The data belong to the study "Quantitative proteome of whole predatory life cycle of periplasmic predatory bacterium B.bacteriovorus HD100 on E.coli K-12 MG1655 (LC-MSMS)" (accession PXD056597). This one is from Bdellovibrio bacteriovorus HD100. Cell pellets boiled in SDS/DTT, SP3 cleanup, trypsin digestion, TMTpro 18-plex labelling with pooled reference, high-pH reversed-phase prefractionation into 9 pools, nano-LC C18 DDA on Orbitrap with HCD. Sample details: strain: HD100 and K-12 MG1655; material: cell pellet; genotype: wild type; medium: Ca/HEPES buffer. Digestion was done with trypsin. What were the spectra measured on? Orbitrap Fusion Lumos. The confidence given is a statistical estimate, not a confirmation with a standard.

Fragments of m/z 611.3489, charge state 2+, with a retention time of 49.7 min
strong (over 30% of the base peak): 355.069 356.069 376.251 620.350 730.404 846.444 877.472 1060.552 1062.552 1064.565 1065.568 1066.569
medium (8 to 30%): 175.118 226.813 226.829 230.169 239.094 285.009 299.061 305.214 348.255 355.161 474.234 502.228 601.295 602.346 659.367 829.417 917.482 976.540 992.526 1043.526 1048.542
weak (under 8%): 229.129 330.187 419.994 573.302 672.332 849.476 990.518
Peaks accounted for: y1 (175.118), y6 (620.350), y8 (846.444), b1 (376.251), b3 (602.346), b4 (659.367), b5 (730.404), b6 (877.472), b7 (976.540), y2-NH3 (229.129), y8-NH3 (829.417), a1 (348.255), a6 (849.476), int. PEGA (355.161), int. PEGAF (502.228), int. PEGAFV (601.295), cleaved tag (305.214)
Peptide matches:
- [TMTpro]-APEGAFVAR (firm)
Formula: C49[13C]7H89N13[15N]2O15
Backbone bonds with an ion: 7 of 8
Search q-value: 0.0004